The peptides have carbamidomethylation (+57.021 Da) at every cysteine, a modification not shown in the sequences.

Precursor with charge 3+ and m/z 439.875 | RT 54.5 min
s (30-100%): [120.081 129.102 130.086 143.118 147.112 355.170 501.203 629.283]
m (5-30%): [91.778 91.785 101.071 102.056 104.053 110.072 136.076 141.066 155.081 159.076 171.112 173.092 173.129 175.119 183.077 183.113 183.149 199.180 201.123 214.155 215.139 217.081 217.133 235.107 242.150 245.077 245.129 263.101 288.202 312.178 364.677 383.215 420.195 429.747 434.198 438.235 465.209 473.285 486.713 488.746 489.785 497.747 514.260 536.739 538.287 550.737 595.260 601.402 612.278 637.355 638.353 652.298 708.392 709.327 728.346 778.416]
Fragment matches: y1 +K 147.112 | y10^2+ 497.747 | b10^2+ 501.203 | b11^2+ +V 550.737 | y1-H2O 129.102 | y1-NH3 130.086 | y2-NH3 201.123 | y7-H2O 709.327 | y7-H2O^2+ 355.170 | y10-H2O^2+ 488.746 | a2 159.076 | parent-NH3^3+ 434.198 | immonium E 102.056 | immonium H 110.072
Top candidate: GEHPGLSIGDVAK plus a calcium ion in place of two protons (+37.947 Da), site not determined (uncertain)

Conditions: Sample species: Mus musculus. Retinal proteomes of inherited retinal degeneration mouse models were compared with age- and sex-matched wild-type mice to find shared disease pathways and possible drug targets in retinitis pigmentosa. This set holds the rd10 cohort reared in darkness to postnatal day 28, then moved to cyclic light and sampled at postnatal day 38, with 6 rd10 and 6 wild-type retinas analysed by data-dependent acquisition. Peptides were produced with trypsin as the protease. Mass spectrometer: Q Exactive. Fragmentation method: HCD.